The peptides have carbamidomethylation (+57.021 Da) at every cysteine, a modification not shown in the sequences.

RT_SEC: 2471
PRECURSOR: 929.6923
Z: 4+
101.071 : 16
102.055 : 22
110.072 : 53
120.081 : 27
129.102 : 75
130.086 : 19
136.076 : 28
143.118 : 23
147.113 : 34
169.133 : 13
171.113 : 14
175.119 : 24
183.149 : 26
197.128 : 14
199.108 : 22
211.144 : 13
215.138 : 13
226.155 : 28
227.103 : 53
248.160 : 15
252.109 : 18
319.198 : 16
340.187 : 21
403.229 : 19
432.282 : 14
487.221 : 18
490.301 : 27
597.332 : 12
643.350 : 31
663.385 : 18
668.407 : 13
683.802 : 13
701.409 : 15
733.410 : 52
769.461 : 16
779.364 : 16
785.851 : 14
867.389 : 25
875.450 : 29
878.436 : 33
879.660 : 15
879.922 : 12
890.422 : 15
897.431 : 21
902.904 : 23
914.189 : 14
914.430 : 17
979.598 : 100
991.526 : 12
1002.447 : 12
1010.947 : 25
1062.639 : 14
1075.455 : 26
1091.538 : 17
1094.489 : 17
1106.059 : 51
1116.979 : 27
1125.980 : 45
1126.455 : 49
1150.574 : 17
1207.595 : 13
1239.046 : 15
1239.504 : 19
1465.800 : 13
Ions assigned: y1 +K at 147.113; y2 +T at 248.160; y3 +A at 319.198; y4 +L at 432.282; y6 +HV at 668.407; y7 +T at 769.461; y9 +PL at 979.598; y9^2 at 490.301; y13 at 1465.800; y13^2 at 733.410; b2 +KP at 226.155; b5 +EEI at 597.332; b9 at 897.431; b13^2 at 683.802; b15^2 +FG at 785.851; b16^2 +Y at 867.389; b17^2 +A at 902.904; b19^2 +TD at 1010.947; b20^2 +E at 1075.455; b21^2 +T at 1125.980; b23^2 +PE at 1239.046; y1-18 at 129.102; y1-17 at 130.086; y13-64^2 at 701.409; b21-18^2 at 1116.979; int. IG-28 at 143.118; int. IG at 171.113; int. PL-28 at 183.149; int. LT-18 at 197.128; int. TP at 199.108; int. PL at 211.144; int. LT at 215.138; int. PE at 227.103; int. PEL at 340.187; int. PELM[+15.9949] at 487.221; immonium Q at 101.071; immonium E at 102.055; immonium H at 110.072; immonium F at 120.081; immonium Y at 136.076
Potential peptides:
- KPEEIGAGDQGHM[+15.9949]FGYATDETPELM[+15.9949]PLTHVLATK (very strong, 98%)
Modifications: oxidation on M13 and oxidation on M25
Molecular formula: C162H251N41O55S2
Monoisotopic mass: 3714.7546 Da
Precursor mass error: -3.9 ppm
Backbone bonds with an ion: 18 of 33
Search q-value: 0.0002
Neutral mass: 3714.740 Da

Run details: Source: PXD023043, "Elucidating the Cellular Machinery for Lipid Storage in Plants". The sample was sourced from Nicotiana benthamiana. Experimental condition: material: leaf GFP affinity capture eluate; extract: GFP-Trap pull-down, in-gel trypsin digest. The peptides come from proteins digested with trypsin. The spectra were recorded on Q Exactive.